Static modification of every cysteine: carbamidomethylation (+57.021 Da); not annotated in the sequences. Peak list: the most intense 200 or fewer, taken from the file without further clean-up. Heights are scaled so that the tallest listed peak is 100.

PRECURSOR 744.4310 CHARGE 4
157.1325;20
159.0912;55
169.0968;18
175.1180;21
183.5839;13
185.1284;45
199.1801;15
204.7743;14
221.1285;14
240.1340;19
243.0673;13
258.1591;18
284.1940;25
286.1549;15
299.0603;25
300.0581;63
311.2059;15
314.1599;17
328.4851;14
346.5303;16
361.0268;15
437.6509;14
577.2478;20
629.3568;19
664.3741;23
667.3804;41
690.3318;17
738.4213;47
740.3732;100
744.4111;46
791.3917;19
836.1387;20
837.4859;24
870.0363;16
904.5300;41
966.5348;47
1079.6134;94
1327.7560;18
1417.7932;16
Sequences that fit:
* LAVWPVLRPQAAAPSPAAVLEVAHELLR - 90%
Modified residues: none | Calculated mass: 2973.6916 Da | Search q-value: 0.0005 | Observed mass: 2973.695 Da | Stretches of unproven order: L1-A2, W4-S15, P16-V19, H24-L27
Assignments: 1079.6134 [y9]; 159.0912 [immonium W]; 966.5348 [y8]; 738.4213 [y6]; 185.1284 [b2]; 667.3804 [y5]; 284.1940 [b3]; 837.4859 [y7]; 175.1180 [y1]; 157.1325 [a2]; 240.1340 [AAP internal]; 258.1591 [VW-28 internal]; 169.0968 [AP internal]; 1417.7932 [y13]; 286.1549 [VW internal]

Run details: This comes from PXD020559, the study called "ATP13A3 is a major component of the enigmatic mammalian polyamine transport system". Sample: Cricetulus griseus. Sample conditions: strain: CHO cells; material: cells; extract: membrane fraction. enzyme=trypsin. MS used: Q Exactive HF. Fragments with a clear isotope pattern were recalculated as singly charged ions.